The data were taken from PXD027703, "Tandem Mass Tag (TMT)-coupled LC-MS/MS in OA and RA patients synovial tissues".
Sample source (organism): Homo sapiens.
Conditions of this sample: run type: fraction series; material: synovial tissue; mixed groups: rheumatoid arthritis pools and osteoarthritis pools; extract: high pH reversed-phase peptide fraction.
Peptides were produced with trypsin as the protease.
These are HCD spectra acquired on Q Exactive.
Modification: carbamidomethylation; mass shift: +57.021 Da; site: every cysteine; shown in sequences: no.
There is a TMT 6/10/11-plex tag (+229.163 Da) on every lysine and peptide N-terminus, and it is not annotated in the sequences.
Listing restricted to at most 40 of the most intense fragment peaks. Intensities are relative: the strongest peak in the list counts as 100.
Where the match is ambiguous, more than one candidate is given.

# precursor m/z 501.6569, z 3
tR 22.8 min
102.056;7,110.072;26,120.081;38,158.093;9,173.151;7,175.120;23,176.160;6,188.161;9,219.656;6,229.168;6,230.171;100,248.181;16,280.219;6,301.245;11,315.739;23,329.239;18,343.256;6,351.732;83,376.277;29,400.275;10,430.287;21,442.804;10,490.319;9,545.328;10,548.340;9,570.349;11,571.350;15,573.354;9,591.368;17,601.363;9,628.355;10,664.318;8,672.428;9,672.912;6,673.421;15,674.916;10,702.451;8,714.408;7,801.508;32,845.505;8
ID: KDPLTNK (95%)
PTMs: only the fixed ones
Elemental formula: C59[13C]12H122N13[15N]3O18
Monoisotopic mass: 1501.9437 Da
Matched intensity: 43%
Backbone bonds with an ion: 4 of 6
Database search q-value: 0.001
Measured neutral mass: 1501.949 Da
Peak assignments: {"cleaved tag": 230.17, "b2++": 351.73, "y1": 376.28, "y2": 490.32, "y3-H2O": 573.35, "y3": 591.37, "b2": 702.45, "y5": 801.51}